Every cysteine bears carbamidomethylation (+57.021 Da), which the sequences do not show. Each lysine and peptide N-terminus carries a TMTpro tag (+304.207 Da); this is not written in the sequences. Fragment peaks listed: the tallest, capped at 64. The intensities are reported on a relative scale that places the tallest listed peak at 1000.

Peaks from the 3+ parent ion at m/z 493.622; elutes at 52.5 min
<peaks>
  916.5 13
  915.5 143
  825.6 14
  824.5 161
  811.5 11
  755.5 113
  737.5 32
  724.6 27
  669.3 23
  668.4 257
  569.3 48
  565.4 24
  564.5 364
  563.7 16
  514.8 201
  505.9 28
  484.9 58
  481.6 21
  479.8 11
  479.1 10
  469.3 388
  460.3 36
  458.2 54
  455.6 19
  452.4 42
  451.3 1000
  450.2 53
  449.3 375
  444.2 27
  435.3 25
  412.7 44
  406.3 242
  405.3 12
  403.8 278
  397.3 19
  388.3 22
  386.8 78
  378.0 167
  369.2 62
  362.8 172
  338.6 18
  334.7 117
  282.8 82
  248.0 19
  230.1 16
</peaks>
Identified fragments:
* 451.3 = y1
* 564.5 = y2
* 282.8 = y2^2
* 724.6 = y3
* 362.8 = y3^2
* 811.5 = y4
* 569.3 = b2
* 668.4 = b3
* 334.7 = b3^2
* 755.5 = b4
* 915.5 = b5
* 458.2 = b5^2
* 514.8 = b6^2
* 737.5 = b4-18
* 369.2 = b4-18^2
* 449.3 = b5-18^2
* 505.9 = b6-18^2
* 406.3 = b1 or y4^2
* 452.4 = y1 isotope
* 565.4 = y2 isotope
* 669.3 = b3 isotope
* 916.5 = b5 isotope
Interpretation: TYVSCLK, probability 99%
PTMs: only the fixed ones; Molecular formula: C54[13C]14H113N11[15N]4O18S; Theoretical neutral mass: 1477.8460 Da; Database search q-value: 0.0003; Source protein: A-kinase anchor protein 1, mitochondrial (AKAP1, Q92667); Taxon: Homo sapiens; Observed mass: 1477.844 Da

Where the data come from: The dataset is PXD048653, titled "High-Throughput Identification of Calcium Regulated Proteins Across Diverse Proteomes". The sample material stems from Homo sapiens. Digested with trypsin. These are CID spectra acquired on Orbitrap Eclipse. Fragment masses are of low resolution, good to about 0.5 m/z.